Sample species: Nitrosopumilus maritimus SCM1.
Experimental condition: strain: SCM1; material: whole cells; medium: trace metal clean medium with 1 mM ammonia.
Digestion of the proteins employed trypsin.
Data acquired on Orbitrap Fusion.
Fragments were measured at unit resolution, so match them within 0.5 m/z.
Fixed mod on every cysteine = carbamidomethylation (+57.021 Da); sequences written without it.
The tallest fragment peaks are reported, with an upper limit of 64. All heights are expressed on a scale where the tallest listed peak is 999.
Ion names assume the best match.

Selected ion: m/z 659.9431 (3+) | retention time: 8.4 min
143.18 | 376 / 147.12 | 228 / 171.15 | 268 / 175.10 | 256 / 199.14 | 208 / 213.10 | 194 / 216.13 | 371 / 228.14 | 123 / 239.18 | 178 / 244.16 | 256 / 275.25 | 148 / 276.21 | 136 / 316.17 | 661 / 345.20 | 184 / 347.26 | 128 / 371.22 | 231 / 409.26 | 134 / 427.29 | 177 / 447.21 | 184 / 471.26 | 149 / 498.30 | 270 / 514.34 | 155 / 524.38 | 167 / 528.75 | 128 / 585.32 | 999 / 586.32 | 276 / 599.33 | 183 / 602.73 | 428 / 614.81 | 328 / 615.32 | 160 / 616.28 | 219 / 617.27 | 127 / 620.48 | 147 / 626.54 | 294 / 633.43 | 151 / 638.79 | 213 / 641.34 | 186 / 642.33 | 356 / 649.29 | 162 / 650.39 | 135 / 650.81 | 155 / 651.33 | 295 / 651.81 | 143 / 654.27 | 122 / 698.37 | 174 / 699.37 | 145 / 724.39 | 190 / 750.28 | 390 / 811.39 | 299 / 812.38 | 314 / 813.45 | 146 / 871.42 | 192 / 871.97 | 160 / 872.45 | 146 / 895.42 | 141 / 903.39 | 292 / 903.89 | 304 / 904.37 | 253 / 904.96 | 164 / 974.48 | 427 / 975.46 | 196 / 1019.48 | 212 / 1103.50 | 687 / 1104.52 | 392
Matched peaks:
y1+ 175.10
y3+ 427.29
y4+ 498.30
y5+ 585.32
y6+ 698.37
y7+ 812.38
y11++ 614.81
y17+++ 626.54
b2+ 199.14
b7+ 750.28
b10+ 1019.48
a2+ 171.15
a3+ 228.14
p-H2O+++ 654.27
y5+ 13C 586.32
y7+ 13C 813.45
Top candidate: TPGMTM[Oxidation]DPDGM[Oxidation]NISAHDR, 0.50; else TPGM[Oxidation]TMDPDGM[Oxidation]NISAHDR, 0.45
Same sequence; the site is what is uncertain.
Protein match: Secreted periplasmic Zn-dependent protease (Nmar_1638, A9A1L9)
Position in protein: 163-180